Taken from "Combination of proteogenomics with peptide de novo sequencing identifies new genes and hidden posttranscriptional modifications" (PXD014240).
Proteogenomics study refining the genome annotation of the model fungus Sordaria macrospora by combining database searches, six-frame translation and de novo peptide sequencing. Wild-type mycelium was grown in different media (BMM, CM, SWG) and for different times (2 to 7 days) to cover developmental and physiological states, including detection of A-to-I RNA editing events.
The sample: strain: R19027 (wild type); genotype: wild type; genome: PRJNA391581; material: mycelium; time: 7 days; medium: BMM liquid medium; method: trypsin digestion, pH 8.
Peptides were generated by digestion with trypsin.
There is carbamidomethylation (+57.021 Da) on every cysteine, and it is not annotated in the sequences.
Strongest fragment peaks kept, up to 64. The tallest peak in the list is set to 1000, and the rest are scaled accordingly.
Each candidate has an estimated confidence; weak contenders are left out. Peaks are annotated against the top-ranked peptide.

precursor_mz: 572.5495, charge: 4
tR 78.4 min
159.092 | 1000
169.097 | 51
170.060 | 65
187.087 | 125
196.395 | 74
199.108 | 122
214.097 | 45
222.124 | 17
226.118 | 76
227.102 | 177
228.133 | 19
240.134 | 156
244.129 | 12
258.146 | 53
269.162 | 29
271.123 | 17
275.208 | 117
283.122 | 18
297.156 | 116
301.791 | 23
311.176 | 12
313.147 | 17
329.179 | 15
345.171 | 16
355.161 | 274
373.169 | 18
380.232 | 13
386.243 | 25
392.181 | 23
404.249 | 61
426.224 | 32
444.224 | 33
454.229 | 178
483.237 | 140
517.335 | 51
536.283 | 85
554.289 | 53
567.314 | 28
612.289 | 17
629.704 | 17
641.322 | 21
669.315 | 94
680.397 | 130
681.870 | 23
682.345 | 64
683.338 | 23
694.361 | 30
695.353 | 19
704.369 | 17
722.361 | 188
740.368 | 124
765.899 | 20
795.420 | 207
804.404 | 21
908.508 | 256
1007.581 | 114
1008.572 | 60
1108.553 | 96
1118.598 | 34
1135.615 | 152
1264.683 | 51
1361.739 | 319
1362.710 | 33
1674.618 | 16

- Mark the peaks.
  275.21: y(2)
404.25: y(3)
517.34: y(4)
680.40: y(5)
795.42: y(6)
908.51: y(7)
1007.58: y(8)
1135.62: y(9)
1264.68: y(10)
1361.74: y(11)
258.15: b(2)
554.29: b(6)
740.37: b(7)
804.40: b(14)++
386.24: y(3)-H2O
1118.60: y(9)-NH3
765.90: y(12)-NH3++
240.13: b(2)-H2O
169.10: b(3)-H2O++
536.28: b(6)-H2O
722.36: b(7)-H2O
199.11: PE-CO internal
226.12: PAG internal
227.10: PE internal
228.13: QV internal
297.16: PAGA internal
345.17: WW-CO internal
355.16: PEQ internal
373.17: WW internal
392.18: IDY internal
454.23: PEQV internal
483.24: PAGAW internal
567.31: PEQVI internal
669.32: PAGAWW internal
682.35: PEQVID internal
159.09: W immonium

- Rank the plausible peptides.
  EKPAGAWWPEQVIDYLEKK (confident)